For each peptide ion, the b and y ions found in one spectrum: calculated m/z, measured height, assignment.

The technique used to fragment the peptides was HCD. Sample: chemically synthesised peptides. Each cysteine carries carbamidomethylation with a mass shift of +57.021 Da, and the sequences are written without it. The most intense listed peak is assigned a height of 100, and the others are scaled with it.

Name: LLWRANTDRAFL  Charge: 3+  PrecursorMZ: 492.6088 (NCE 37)
<peaks>
132.102: 3 <y1>
227.175: 3 <b2>
279.170: 3 <y2>
506.309: 9 <y4>
532.286: 5 <y9 2+>
563.809: 2 <b9 2+>
621.336: 2 <y5>
625.325: 100 <y10 2+>
681.867: 47 <y11 2+>
722.383: 3 <y6>
836.426: 3 <y7>
907.463: 12 <y8>
</peaks>

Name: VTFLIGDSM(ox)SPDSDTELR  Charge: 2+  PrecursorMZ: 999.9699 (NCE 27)
<peaks>
175.119: 8 <y1>
201.123: 4 <b2>
288.203: 11 <y2>
348.192: 34 <b3>
417.246: 4 <y3>
461.276: 54 <b4>
518.293: 16 <y4>
574.360: 19 <b5>
631.381: 3 <b6>
633.320: 5 <y5>
713.294: 4 <y13 2+>
720.352: 14 <y6>
746.408: 3 <b7>
769.836: 21 <y14 2+>
826.378: 11 <y15 2+>
833.440: 3 <b8>
835.379: 3 <y7>
899.912: 8 <y16 2+>
932.432: 37 <y8>
950.436: 1 <y17 2+>
980.476: 2 <b9>
1019.464: 31 <y9>
1067.508: 3 <b10>
1166.499: 10 <y10>
1253.531: 23 <y11>
1368.558: 18 <y12>
1425.580: 100 <y13>
1538.664: 27 <y14>
1651.748: 4 <y15>
1798.816: 1 <y16>
</peaks>

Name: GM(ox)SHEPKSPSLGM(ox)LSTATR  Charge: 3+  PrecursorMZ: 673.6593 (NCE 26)
<peaks>
175.119: 9 <y1>
205.064: 13 <b2>
347.204: 9 <y3>
398.205: 13 <y7 2+>
429.155: 13 <b4>
435.692: 17 <b8 2+>
448.251: 22 <y4>
483.258: 13 <y9 2+>
484.219: 9 <b9 2+>
527.735: 17 <b10 2+>
535.283: 91 <y5>
558.198: 65 <b5>
575.300: 100 <y11 2+>
584.277: 70 <b11 2+>
612.788: 22 <b12 2+>
618.816: 35 <y12 2+>
648.367: 65 <y6>
682.864: 4 <y13 2+>
686.305: 35 <b13 2+>
731.390: 87 <y14 2+>
742.847: 43 <b14 2+>
783.345: 13 <b7>
786.363: 9 <b15 2+>
795.403: 30 <y7>
795.911: 17 <y15 2+>
852.424: 96 <y8>
864.441: 13 <y16 2+>
870.377: 26 <b8>
907.957: 22 <y17 2+>
965.508: 17 <y9>
1052.541: 9 <y10>
1054.462: 4 <b10>
1149.593: 13 <y11>
1167.546: 13 <b11>
1224.568: 4 <b12>
</peaks>

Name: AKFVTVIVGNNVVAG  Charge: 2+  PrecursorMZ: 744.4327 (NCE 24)
<peaks>
147.076: 17 <y2>
200.139: 11 <b2>
246.145: 32 <y3>
347.208: 4 <b3>
446.276: 17 <b4>
515.308: 5 <b10 2+>
547.324: 11 <b5>
572.330: 64 <b11 2+>
621.864: 100 <b12 2+>
630.321: 15 <y7>
646.392: 42 <b6>
671.398: 21 <b13 2+>
706.917: 10 <b14 2+>
729.389: 25 <y8>
759.476: 41 <b7>
842.473: 19 <y9>
858.545: 48 <b8>
941.541: 4 <y10>
1029.609: 6 <b10>
1143.652: 30 <b11>
1242.720: 50 <b12>
1341.789: 8 <b13>
</peaks>

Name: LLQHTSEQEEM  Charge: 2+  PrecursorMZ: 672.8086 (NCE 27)
<peaks>
150.058: 56 <y1>
227.175: 19 <b2>
279.101: 16 <y2>
355.234: 5 <b3>
405.211: 3 <b7 2+>
408.144: 4 <y3>
469.241: 28 <b8 2+>
492.293: 13 <b4>
533.762: 38 <b9 2+>
536.202: 3 <y4>
593.341: 18 <b5>
598.283: 18 <b10 2+>
680.373: 10 <b6>
809.415: 39 <b7>
937.474: 68 <b8>
990.383: 4 <y8>
1066.516: 100 <b9>
1118.442: 4 <y9>
1195.559: 37 <b10>
1231.526: 3 <y10>
</peaks>

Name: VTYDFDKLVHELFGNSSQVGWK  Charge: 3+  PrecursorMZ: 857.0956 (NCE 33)
<peaks>
147.113: 61 <y1>
201.123: 61 <b2>
333.192: 20 <y2>
390.214: 58 <y3>
489.282: 45 <y4>
609.811: 32 <b10 2+>
674.333: 48 <b11 2+>
704.373: 22 <y6>
744.865: 24 <y13 2+>
791.405: 40 <y7>
905.448: 19 <y8>
962.469: 84 <y9>
972.502: 16 <y17 2+>
982.488: 22 <b8>
1081.556: 19 <b9>
1103.550: 25 <y19 2+>
1109.537: 100 <y10>
1185.082: 20 <y20 2+>
1222.621: 40 <y11>
1235.605: 21 <y21 2+>
1351.664: 15 <y12>
1488.723: 24 <y13>
</peaks>

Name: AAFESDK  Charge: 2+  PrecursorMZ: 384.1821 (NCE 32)
<peaks>
143.081: 44 <b2>
147.113: 40 <y1>
262.140: 32 <y2>
290.150: 1 <b3>
313.145: 10 <y5 2+>
349.172: 100 <y3>
478.214: 54 <y4>
625.283: 84 <y5>
696.320: 26 <y6>
</peaks>